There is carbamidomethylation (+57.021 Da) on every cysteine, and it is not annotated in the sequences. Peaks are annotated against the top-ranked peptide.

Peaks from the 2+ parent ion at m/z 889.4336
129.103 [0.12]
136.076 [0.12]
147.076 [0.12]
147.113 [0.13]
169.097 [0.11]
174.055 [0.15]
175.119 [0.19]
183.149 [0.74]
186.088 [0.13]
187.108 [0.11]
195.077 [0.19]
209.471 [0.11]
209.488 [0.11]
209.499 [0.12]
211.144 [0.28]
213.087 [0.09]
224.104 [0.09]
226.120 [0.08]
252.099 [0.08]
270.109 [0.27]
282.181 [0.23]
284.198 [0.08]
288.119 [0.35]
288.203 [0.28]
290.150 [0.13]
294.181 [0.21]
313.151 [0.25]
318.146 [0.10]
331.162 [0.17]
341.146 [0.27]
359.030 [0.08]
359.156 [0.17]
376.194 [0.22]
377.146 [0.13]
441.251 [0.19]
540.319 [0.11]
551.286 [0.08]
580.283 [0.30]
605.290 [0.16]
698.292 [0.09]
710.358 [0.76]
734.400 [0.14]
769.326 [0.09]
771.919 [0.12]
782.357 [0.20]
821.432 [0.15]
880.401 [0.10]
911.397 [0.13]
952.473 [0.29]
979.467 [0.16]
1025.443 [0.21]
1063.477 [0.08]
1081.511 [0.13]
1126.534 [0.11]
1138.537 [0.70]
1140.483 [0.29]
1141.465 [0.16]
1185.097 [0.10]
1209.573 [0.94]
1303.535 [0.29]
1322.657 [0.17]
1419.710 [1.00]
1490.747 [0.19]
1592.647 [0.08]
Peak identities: y1 at 147.113 | y2 at 294.181 | y3 at 441.251 | y4 at 540.319 | y6 at 734.400 | y7 at 821.432 | y8 at 952.473 | y9 at 1081.511 | y10 at 1138.537 | y11 at 1209.573 | y11^2 at 605.290 | y12 at 1322.657 | y13 at 1419.710 | y13^2 at 710.358 | y14 at 1490.747 | b3 at 288.119 | b4 at 359.156 | y1-18 at 129.103 | b2-18 at 213.087 | b3-18 at 270.109 | b4-18 at 341.146 | b6-18 at 551.286 | a4 at 331.162 | internal-AP at 169.097 | internal-PI-28 at 183.149 | internal-PI at 211.144 | internal-GAP at 226.120 | internal-API at 282.181
Proposed sequence: ETGAPIAGEMSGHVFFK, probability 0.99
PTMs: none
Neutral mass: 1776.853 Da
Order taken from the database: E1-G3, G12-H13

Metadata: Sample origin: Cupriavidus necator H16. Conditions of this sample: strain: H16 (DSM 428); genome: GCA_000009285.2; material: whole cells; setting: chemostat steady state; medium: minimal medium, ammonium limitation (fructose carbon source); dilution rate: 0.25 per hour. The proteins were cleaved with trypsin. The instrument in this experiment was Q Exactive HF; ions were fragmented by HCD.